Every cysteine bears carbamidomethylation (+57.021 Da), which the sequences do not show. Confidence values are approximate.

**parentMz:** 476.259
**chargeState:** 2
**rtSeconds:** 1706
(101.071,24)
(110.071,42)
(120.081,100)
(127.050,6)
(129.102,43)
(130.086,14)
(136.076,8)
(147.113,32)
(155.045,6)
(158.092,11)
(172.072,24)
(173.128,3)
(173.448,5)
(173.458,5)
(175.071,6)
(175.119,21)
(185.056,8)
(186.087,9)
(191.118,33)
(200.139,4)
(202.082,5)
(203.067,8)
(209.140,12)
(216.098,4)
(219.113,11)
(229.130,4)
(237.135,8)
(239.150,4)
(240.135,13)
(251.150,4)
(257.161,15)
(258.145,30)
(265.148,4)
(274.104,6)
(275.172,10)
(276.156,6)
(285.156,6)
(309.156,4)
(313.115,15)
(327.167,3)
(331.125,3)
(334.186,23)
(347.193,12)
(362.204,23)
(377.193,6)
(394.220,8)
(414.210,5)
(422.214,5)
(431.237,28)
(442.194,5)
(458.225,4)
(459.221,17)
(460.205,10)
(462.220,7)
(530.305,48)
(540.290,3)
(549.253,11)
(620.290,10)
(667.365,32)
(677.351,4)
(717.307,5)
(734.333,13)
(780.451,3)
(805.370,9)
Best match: GNIHVNAAR
Est. probability: 0.99
Not ruled out: nothing close
Formula: C39H66N16O12 | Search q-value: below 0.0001 | From protein: Autotransporter beta-domain protein (HMPREF0397_1283, D5RDJ8) | Taxon: Fusobacterium nucleatum | Measured neutral mass: 950.503 Da | Order taken from the database: G1-N2, N6-A8
Annotated peaks:
110.071: Imm-H
155.045: b2-NH3
158.092: y1-NH3
172.072: b2
175.119: y1
229.130: y2-NH3
257.161: a3
285.156: b3
334.186: y6^2+
394.220: a4
414.210: y4-NH3
422.214: b4
431.237: y4
530.305: y5
667.365: y6
780.451: y7
Probably co-isolated: FANASDAEK [z=2] - y1 147.113, b2 219.113, y2 276.156, y3 347.193, y4 462.220, y5 549.253, y6 620.290, y7 734.333, y8 805.370

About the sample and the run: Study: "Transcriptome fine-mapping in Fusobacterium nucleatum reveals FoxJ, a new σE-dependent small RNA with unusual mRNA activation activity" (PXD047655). Organism of origin: Fusobacterium nucleatum subsp. nucleatum ATCC 23726. Experimental condition: strain: ATCC 23726; material: cells; genome: NZ_CP028109.1. Proteins were cut into peptides with trypsin. The instrument was Orbitrap Fusion, and the fragmentation method was HCD.